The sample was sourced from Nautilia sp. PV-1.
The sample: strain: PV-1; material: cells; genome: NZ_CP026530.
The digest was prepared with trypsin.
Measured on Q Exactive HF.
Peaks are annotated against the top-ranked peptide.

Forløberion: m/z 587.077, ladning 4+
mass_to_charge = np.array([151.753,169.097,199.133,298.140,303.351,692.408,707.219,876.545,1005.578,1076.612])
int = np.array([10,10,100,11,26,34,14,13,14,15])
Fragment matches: 692.408 = y6; 1076.612 = y10; 1005.578 = y9; 876.545 = y8; 298.140 = int. PAE
Best candidate: VVNEFLAQTGLPAEALFTVLGR
Confidence: low